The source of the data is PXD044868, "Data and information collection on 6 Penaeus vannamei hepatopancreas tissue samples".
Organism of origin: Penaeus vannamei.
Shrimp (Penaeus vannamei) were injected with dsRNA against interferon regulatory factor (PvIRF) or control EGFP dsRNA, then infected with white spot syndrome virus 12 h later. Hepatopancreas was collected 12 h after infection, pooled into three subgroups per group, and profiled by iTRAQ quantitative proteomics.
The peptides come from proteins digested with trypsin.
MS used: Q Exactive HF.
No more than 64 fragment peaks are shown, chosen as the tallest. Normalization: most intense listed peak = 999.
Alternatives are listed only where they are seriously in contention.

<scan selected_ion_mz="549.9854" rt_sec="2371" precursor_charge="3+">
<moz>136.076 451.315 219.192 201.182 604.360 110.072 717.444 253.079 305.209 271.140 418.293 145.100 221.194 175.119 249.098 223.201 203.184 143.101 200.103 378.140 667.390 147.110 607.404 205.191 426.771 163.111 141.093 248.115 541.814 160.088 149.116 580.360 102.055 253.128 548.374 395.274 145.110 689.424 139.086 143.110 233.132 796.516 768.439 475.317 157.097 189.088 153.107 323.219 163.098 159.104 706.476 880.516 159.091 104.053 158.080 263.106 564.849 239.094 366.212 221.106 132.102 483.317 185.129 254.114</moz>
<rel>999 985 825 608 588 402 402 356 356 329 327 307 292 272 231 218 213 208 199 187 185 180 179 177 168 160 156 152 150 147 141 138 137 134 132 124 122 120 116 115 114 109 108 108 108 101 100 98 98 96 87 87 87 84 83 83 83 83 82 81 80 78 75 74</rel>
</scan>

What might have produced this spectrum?
(+304.21)-LGELYTSEK(+304.21)
Confidence: 0.99
Also possible: none found

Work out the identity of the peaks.
102.055,imm(E)
136.076,imm(Y)
418.293,b1
451.315,y1
475.317,b2
580.360,y2
604.360,b3
667.390,y3
717.444,b4
768.439,y4

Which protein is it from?
Asparagine--tRNA ligase, cytoplasmic (C7M84_014166, A0A423SUA7), residues 14 to 22.

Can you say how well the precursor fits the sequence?
Error +0.2 ppm vs. calculated m/z 549.9853.

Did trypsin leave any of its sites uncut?
There are none.

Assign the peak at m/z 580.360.
The annotation at m/z 580.360 is y2, which stands for the last 2 residues (EK), charge 1+.